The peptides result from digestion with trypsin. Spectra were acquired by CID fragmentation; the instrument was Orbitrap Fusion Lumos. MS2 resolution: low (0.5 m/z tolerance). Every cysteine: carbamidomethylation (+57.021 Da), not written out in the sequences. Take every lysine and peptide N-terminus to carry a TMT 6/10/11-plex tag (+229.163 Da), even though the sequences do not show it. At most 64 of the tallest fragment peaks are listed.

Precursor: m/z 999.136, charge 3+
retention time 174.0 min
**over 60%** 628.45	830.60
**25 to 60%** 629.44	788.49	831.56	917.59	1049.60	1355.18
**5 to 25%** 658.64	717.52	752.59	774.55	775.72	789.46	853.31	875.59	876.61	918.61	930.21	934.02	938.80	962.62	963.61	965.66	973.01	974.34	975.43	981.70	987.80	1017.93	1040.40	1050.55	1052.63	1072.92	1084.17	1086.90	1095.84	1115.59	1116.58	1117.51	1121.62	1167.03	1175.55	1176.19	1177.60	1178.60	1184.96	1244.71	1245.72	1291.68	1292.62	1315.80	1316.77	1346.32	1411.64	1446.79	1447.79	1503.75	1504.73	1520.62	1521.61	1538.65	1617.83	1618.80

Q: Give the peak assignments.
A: 628.45 -> y5, 788.49 -> y6 +C, 875.59 -> y7 +S, 962.62 -> y8 +S, 1049.60 -> y9 +S, 1177.60 -> y11 +GA, 1291.68 -> y12 +N, 1040.40 -> y20 2+, 717.52 -> b5, 830.60 -> b6 +I, 917.59 -> b7 +S, 1115.59 -> b9 +PT, 1244.71 -> b10 +E, 1315.80 -> b11 +A, 1446.79 -> b12 +M, 1503.75 -> b13 +G, 752.59 -> b13 2+, 1617.83 -> b14 +N, 853.31 -> b15 2+ +S, 938.80 -> b17 2+ +NG, 974.34 -> b18 2+ +A, 1184.96 -> b22 2+, 1411.64 -> b26 2+, 1095.84 -> b21-H2O 2+, 1175.55 -> b22-H2O 2+, 629.44 -> y5 13C, 789.46 -> y6 13C, 831.56 -> b6 13C, 918.61 -> b7 13C, 963.61 -> y8 13C, 1050.55 -> y9 13C, 1116.58 -> b9 13C, 1178.60 -> y11 13C, 1245.72 -> b10 13C, 1292.62 -> y12 13C, 1316.77 -> b11 13C, 1447.79 -> b12 13C, 1504.73 -> b13 13C, 1618.80 -> b14 13C

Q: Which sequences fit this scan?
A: GMEGLISPTEAMGNSNGASSSCPGWLR
Reliability: very high
Not ruled out: none

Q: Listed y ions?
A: y5, y6, y7, y8, y9, y11, y12 and y20.

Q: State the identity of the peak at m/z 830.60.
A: mz=830.60; ion=b6; description=the first 6 residues (GMEGLI), charge 1+

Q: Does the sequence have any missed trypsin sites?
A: None were missed.

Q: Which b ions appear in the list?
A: b5, b6, b7, b9, b10, b11, b12, b13, b14, b15, b17, b18, b22 and b26.